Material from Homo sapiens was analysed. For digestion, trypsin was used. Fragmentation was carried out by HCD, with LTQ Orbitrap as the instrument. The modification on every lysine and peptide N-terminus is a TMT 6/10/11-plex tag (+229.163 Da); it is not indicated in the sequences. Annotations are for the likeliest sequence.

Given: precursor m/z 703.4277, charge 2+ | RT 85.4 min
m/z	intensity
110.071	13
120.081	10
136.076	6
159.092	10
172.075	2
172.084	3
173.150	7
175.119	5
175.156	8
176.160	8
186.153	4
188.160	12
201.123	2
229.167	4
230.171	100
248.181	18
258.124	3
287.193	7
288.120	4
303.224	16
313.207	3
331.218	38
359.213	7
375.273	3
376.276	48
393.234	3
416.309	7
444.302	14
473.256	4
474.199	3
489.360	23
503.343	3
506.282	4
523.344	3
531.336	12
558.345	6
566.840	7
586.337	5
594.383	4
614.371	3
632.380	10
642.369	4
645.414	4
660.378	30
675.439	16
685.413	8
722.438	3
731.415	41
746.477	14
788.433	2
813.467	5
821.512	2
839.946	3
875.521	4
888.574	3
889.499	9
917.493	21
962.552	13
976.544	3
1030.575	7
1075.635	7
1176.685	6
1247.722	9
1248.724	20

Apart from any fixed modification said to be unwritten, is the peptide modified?
No, nothing to report.

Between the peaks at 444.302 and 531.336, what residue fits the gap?
The gap comes to 87.034. The residue that fits is serine (S), residue mass 87.032.

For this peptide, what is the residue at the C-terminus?
Lysine, K.

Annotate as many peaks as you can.
ion	m/z
immonium W	159.09
internal-IS	201.12
tag ion	230.17
internal-AW	258.12
internal-SEA	288.12
a1	303.22
b1	331.22
y1	376.28
a2	416.31
b2	444.30
internal-SEAW	474.20
y2	489.36
a3	503.34
b3	531.34
a4	632.38
b4-H2O	642.37
b4	660.38
y3	675.44
b5	731.42
y4	746.48
y5	875.52
a6	889.50
b6	917.49
y6	962.55
b7	1030.58
y7	1075.64

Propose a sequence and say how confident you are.
TISEAWIK (prob. 0.99)